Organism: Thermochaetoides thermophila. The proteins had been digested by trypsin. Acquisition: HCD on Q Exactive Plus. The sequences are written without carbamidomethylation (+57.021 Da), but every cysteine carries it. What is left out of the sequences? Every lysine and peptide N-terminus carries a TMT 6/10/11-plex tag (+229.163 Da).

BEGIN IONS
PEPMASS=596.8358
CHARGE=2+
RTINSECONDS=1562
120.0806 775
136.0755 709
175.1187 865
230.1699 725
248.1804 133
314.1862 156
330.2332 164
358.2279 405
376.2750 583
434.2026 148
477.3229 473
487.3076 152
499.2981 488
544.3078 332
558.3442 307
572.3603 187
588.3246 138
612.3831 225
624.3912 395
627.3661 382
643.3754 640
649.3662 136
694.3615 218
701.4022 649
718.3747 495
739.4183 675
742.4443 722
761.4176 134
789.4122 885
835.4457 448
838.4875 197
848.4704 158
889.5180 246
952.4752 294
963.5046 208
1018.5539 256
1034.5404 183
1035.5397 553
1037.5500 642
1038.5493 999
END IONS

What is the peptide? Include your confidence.
QWVVFER
Certainty: 99%

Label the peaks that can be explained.
immonium F	120.0806
y_1	175.1187
cleaved tag	230.1699
a_1	330.2332
b_1	358.2279
y_3-NH3	434.2026
b_2	544.3078
parent-NH3 2+	588.3246
b_3	643.3754
y_5	649.3662
b_4	742.4443
y_6	835.4457
b_5	889.5180
b_6	1018.5539

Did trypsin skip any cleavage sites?
There are none.

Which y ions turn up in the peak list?
y1, y5 and y6.

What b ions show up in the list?
b1, b2, b3, b4, b5 and b6.